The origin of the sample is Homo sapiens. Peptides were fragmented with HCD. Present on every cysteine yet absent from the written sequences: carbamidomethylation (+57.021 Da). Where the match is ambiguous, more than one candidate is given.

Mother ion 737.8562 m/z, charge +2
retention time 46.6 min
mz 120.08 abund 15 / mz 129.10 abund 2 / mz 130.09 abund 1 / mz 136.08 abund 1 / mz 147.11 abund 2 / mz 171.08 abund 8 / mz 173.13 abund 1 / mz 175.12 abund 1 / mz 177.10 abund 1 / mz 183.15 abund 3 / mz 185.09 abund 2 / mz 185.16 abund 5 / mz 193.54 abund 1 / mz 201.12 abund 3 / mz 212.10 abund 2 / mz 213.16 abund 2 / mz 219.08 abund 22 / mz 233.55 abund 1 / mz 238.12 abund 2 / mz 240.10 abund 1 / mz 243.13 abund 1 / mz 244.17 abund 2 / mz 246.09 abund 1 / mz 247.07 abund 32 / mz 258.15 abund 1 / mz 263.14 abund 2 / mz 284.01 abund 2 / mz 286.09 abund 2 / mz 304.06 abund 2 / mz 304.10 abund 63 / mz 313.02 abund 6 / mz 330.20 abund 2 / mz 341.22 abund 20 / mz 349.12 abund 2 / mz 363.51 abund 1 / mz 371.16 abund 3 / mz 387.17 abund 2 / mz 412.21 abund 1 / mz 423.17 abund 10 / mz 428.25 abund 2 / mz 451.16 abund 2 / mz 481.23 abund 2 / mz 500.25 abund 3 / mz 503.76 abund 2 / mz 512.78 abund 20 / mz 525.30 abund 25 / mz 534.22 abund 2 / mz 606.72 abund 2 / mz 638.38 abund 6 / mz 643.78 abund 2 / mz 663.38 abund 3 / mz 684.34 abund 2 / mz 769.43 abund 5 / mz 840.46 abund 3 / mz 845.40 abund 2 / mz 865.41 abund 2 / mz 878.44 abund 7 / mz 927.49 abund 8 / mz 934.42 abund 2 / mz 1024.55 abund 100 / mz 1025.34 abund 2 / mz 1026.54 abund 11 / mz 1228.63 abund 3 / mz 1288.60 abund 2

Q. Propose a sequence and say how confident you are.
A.
1. N[Deamidated]MGFPSAMLPSPPK - 0.99

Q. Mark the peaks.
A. 120.08 immonium F; 129.10 y_1-H2O; 130.09 y_1-NH3; 147.11 y_1; 185.09 internal PS; 219.08 a_2; 244.17 y_2; 247.07 b_2; 286.09 b_3-H2O; 304.10 b_3; 341.22 y_3; 387.17 internal PSAM; 423.17 a_4; 428.25 y_4; 451.16 b_4; 500.25 internal PSAML; 512.78 y_10++; 525.30 y_5; 638.38 y_6; 769.43 y_7; 840.46 y_8; 927.49 y_9; 1024.55 y_10; 1228.63 y_12

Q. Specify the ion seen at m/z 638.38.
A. The peak at m/z 638.38 is assigned to y_6, which represents the last 6 residues (LPSPPK), charge 1+.

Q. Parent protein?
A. Centrosomal protein of 170 kDa (CEP170, Q5SW79), residues 1505 to 1518 (other genes whose proteins hold it: 1).

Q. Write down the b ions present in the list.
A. b2, b3 and b4.